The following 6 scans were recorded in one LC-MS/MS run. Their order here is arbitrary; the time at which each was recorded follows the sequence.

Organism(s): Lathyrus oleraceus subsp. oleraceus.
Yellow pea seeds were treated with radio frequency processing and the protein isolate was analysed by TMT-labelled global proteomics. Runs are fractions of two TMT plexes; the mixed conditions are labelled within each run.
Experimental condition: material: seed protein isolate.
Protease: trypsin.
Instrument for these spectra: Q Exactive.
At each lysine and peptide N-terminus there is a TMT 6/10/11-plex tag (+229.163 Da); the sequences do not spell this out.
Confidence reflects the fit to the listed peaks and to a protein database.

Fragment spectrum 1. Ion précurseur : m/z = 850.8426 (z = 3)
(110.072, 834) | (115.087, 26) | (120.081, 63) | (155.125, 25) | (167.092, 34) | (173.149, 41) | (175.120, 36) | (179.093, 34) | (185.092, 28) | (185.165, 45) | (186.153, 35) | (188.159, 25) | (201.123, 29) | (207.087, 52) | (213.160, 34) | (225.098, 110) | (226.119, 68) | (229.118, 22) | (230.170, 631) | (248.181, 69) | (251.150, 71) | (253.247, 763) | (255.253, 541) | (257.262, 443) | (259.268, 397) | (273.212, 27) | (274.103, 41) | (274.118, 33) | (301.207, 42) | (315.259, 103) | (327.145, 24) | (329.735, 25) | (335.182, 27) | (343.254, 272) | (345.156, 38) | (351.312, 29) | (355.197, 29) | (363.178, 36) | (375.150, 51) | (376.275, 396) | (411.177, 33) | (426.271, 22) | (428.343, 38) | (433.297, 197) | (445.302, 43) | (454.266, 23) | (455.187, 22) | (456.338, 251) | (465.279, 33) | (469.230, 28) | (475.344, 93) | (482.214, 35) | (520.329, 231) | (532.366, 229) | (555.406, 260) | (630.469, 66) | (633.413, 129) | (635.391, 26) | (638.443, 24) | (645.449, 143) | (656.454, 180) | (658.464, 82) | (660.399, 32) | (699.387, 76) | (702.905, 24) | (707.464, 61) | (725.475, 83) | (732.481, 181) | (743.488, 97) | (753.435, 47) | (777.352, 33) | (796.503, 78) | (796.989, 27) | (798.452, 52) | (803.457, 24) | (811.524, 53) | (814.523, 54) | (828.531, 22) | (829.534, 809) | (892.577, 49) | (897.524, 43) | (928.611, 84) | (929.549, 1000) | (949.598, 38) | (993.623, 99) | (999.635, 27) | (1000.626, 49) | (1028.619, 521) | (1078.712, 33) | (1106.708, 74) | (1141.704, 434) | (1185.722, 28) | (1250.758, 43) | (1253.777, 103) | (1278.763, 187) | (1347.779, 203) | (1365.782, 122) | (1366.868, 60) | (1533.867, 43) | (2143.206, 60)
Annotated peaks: 376.28 (y1 +K), 475.34 (y2 +V), 532.37 (y3 +G), 645.45 (y4 +L), 732.48 (y5 +S), 829.53 (y6 +P), 928.61 (y7 +V), 999.64 (y8 +A), 1185.72 (y9 +W), 343.25 (b1 +I), 456.34 (b2 +I), 555.41 (b3 +V), 656.45 (b4 +T), 743.49 (b5 +S), 814.52 (b6 +A), 929.55 (b7 +D), 1028.62 (b8 +V), 1141.70 (b9 +L), 1278.76 (b10 +H), 1365.78 (b11 +S), 811.52 (y6-H2O), 753.44 (y12-NH3²⁺), 638.44 (b4-H2O), 725.48 (b5-H2O), 1347.78 (b11-H2O), 1533.87 (b12-H2O), 315.26 (a1), 428.34 (a2), 1000.63 (a8), 1250.76 (a10), 185.09 (internal PS), 185.17 (internal IV-CO), 201.12 (internal VT), 207.09 (internal HS-H2O), 213.16 (internal IV), 225.10 (internal HS), 251.15 (internal LH), 274.10 (internal SAD), 274.12 (internal SW), 327.15 (internal SWA-H2O), 345.16 (internal SWA), 355.20 (internal AVPS), 375.15 (internal TSAD), 411.18 (internal HSW), 454.27 (internal PSLGV), 482.21 (internal HSWA), 110.07 (H immonium), 230.17 (intact tag)
Candidate sequences: {"IIVTSADVLHSWAVPSLGVK": 0.99}
RT: 82.5 min

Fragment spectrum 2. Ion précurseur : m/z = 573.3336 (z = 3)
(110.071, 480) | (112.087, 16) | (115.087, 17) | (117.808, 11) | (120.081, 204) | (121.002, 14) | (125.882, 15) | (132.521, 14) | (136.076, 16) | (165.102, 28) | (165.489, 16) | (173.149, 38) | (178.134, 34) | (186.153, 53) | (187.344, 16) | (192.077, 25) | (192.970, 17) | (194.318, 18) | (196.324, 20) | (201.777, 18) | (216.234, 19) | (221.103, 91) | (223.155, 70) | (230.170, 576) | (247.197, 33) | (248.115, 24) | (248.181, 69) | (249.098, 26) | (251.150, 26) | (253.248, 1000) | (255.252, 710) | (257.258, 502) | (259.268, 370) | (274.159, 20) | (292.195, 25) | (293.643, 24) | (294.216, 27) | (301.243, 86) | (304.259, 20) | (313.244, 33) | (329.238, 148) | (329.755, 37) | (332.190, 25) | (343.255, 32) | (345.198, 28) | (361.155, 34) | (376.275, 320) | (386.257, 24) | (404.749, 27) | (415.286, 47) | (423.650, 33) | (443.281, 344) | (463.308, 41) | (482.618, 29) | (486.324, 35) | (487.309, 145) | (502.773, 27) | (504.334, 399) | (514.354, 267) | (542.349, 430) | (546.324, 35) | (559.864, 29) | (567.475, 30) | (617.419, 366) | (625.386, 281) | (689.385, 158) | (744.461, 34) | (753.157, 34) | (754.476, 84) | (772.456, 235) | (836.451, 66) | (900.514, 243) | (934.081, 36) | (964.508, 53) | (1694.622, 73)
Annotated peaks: 376.28 (y1 +K), 504.33 (y2 +Q), 617.42 (y3 +I), 754.48 (y4 +H), 329.24 (b1 +V), 443.28 (b2 +N), 542.35 (b3 +V), 689.39 (b4 +M(ox)), 836.45 (b5 +F), 964.51 (b6 +Q), 486.32 (y2-H2O), 487.31 (y2-NH3), 625.39 (b4-CH4SO), 772.46 (b5-CH4SO), 900.51 (b6-CH4SO), 301.24 (a1), 415.29 (a2), 514.35 (a3), 361.16 (internal NVM(ox)), 110.07 (H immonium), 120.08 (F immonium), 230.17 (intact tag)
Candidate sequences: {"VNVM(ox)FQHIQK": 0.99}
RT: 44.2 min

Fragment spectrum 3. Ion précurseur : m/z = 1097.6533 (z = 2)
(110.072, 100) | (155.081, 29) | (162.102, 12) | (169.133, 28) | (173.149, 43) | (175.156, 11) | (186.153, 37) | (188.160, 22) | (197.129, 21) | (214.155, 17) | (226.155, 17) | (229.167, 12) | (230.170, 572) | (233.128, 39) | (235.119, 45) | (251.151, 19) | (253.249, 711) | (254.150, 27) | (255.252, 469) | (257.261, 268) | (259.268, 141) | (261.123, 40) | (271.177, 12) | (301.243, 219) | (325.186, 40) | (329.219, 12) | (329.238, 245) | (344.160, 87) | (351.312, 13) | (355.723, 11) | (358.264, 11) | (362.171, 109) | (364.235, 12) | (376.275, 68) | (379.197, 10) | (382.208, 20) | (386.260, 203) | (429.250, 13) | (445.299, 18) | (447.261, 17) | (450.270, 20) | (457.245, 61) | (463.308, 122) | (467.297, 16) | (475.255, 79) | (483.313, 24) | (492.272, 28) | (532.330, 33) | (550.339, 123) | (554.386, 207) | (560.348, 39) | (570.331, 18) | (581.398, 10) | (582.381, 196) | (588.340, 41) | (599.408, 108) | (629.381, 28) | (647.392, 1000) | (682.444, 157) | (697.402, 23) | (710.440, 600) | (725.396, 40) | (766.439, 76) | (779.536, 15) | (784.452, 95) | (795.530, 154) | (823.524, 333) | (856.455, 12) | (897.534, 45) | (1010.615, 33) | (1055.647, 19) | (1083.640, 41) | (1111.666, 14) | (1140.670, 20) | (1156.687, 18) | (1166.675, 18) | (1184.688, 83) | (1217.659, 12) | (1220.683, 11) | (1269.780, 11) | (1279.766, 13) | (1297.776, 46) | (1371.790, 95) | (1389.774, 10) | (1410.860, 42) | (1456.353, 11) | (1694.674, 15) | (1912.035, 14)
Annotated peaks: 376.28 (y1 +K), 463.31 (y2 +S), 550.34 (y3 +S), 647.39 (y4 +P), 784.45 (y5 +H), 897.53 (y6 +L), 1010.62 (y7 +L), 1111.67 (y8 +T), 1371.79 (y10 +PY), 329.24 (b1 +V), 386.26 (b2 +G), 483.31 (b3 +P), 582.38 (b4 +V), 710.44 (b5 +Q), 823.52 (b6 +L), 1083.64 (b8 +PY), 1184.69 (b9 +T), 1297.78 (b10 +L), 1410.86 (b11 +L), 445.30 (y2-H2O), 532.33 (y3-H2O), 629.38 (y4-H2O), 766.44 (y5-H2O), 1166.68 (b9-H2O), 1279.77 (b10-H2O), 301.24 (a1), 358.26 (a2), 554.39 (a4), 682.44 (a5), 795.53 (a6), 1055.65 (a8), 1156.69 (a9), 1269.78 (a10), 155.08 (internal GP), 169.13 (internal PV-CO), 197.13 (internal PV), 233.13 (internal PY-CO), 235.12 (internal HP), 251.15 (internal LH), 254.15 (internal GPV), 261.12 (internal PY), 325.19 (internal PVQ), 344.16 (internal PYT-H2O), 362.17 (internal PYT), 364.24 (internal LLH), 382.21 (internal GPVQ), 475.26 (internal LPYT), 588.34 (internal PYTLL), 725.40 (internal PYTLLH), 110.07 (H immonium), 230.17 (intact tag)
Candidate sequences: {"VGPVQLPYTLLHPSSK": 0.99}
RT: 66.7 min

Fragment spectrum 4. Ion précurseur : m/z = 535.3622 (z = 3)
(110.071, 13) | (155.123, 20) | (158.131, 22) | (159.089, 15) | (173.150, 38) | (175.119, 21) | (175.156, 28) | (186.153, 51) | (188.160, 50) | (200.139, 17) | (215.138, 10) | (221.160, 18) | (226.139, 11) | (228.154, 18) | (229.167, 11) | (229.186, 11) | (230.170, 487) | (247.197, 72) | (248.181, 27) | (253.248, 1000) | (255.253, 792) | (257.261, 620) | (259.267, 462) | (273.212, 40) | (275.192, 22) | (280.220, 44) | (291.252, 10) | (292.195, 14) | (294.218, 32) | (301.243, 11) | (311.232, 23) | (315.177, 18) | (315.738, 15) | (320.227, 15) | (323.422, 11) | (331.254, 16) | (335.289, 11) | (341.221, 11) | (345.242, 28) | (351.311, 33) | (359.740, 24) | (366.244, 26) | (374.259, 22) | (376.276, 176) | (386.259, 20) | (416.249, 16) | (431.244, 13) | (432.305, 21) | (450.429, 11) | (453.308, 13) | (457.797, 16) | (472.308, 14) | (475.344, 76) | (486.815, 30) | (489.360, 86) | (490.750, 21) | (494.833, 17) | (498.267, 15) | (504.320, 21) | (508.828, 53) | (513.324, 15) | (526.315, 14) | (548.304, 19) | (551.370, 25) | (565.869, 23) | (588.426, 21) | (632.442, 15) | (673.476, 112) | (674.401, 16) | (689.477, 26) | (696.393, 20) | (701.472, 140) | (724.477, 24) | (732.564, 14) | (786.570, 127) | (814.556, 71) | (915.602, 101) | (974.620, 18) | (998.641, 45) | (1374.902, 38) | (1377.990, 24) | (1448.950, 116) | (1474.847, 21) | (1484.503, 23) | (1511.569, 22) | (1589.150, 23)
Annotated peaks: 376.28 (y1 +K), 475.34 (y2 +V), 588.43 (y3 +L), 689.48 (y4 +T), 345.24 (y4²⁺), 294.22 (b1²⁺ +K), 701.47 (b2 +N), 814.56 (b3 +I), 915.60 (b4 +T), 508.83 (b5²⁺ +T), 998.64 (b5-H2O), 673.48 (a2), 230.17 (intact tag)
Candidate sequences: {"KNITTLVK": 0.99}
RT: 45.3 min

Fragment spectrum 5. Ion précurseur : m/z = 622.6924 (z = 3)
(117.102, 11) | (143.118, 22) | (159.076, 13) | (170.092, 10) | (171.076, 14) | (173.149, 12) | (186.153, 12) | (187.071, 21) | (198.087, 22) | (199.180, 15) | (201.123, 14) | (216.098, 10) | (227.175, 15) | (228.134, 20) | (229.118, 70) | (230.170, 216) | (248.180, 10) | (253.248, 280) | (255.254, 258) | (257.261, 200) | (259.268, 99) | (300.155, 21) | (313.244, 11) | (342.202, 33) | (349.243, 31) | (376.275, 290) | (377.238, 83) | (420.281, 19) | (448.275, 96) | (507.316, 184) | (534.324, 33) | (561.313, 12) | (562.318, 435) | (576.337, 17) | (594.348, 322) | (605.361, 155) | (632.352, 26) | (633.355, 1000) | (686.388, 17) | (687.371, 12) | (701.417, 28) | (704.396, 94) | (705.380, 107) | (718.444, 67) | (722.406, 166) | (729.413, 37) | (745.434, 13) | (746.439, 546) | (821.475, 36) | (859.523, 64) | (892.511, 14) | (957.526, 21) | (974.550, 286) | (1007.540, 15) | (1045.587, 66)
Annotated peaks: 376.28 (y1 +K), 507.32 (y2 +M), 594.35 (y3 +S), 722.41 (y4 +Q), 821.48 (y5 +V), 892.51 (y6 +A), 1007.54 (y7 +D), 377.24 (b1 +F), 448.28 (b2 +A), 562.32 (b3 +N), 633.36 (b4 +A), 746.44 (b5 +L), 859.52 (b6 +L), 974.55 (b7 +D), 1045.59 (b8 +A), 576.34 (y3-H2O), 704.40 (y4-H2O), 705.38 (y4-NH3), 729.41 (b5-NH3), 957.53 (b7-NH3), 349.24 (a1), 420.28 (a2), 534.32 (a3), 605.36 (a4), 718.44 (a5), 159.08 (internal DA-CO), 187.07 (internal DA), 198.09 (internal QS-H2O), 199.18 (internal LL-CO), 201.12 (internal LD-CO), 216.10 (internal QS), 227.18 (internal LL), 228.13 (internal VQ), 229.12 (internal LD), 300.16 (internal LDA), 342.20 (internal LLD), 230.17 (intact tag)
Candidate sequences: {"FANALLDAVQSMK": 0.99}
RT: 84.8 min

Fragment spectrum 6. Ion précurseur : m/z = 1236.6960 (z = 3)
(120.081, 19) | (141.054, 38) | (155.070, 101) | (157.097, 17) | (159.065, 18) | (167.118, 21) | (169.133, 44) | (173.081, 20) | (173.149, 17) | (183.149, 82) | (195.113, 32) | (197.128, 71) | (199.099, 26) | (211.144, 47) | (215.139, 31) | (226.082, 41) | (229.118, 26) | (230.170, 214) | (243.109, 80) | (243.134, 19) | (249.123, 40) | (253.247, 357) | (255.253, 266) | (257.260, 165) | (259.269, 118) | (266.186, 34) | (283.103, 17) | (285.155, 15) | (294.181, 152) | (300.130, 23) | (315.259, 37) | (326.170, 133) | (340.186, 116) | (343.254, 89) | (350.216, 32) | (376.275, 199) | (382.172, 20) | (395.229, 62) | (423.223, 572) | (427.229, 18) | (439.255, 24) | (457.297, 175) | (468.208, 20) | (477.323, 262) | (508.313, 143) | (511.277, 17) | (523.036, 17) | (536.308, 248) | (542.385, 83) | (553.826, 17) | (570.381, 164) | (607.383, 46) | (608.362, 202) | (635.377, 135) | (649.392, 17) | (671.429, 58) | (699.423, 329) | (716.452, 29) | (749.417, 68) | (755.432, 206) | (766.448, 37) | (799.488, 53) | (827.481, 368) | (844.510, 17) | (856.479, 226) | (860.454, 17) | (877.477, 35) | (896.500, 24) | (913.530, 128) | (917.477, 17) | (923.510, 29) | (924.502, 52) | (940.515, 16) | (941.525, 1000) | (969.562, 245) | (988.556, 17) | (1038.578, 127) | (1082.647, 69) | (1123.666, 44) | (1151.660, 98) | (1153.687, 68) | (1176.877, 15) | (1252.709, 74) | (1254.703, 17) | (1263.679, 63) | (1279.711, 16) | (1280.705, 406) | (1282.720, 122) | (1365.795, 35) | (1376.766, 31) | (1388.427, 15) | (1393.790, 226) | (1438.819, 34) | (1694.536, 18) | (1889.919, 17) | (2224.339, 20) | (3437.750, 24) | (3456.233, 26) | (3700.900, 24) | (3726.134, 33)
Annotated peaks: 376.28 (y1 +K), 477.32 (y2 +T), 608.36 (y3 +M), 755.43 (y4 +F), 856.48 (y5 +T), 969.56 (y6 +L), 1082.65 (y7 +I), 1153.69 (y8 +A), 1282.72 (y9 +E), 1438.82 (y11 +GV), 343.25 (b1 +L), 457.30 (b2 +N), 570.38 (b3 +L), 699.42 (b4 +E), 827.48 (b5 +Q), 941.53 (b6 +N), 1038.58 (b7 +P), 1151.66 (b8 +L), 1280.71 (b9 +E), 1393.79 (b10 +L), 923.51 (b6-H2O), 924.50 (b6-NH3), 1263.68 (b9-NH3), 1376.77 (b10-NH3), 315.26 (a1), 542.39 (a3), 671.43 (a4), 799.49 (a5), 913.53 (a6), 1123.67 (a8), 1252.71 (a9), 1365.80 (a10), 157.10 (internal GV), 167.12 (internal PP-CO), 169.13 (internal PV-CO), 183.15 (internal PL-CO), 195.11 (internal PP), 197.13 (internal PV), 211.14 (internal PL), 215.14 (internal LT), 229.12 (internal VE), 243.11 (internal QN), 243.13 (internal LE), 249.12 (internal TF), 285.16 (internal QGV), 294.18 (internal PPV), 300.13 (internal NQG), 326.17 (internal PVE), 340.19 (internal PLE), 423.22 (internal PPVE), 439.26 (internal PVEI), 536.31 (internal PPVEI), 635.38 (internal PPVEIV), 120.08 (F immonium), 230.17 (intact tag)
Candidate sequences: {"LNLEQNPLELPPVEIVNQGVEAILTFMTK": 0.99}
RT: 115.1 min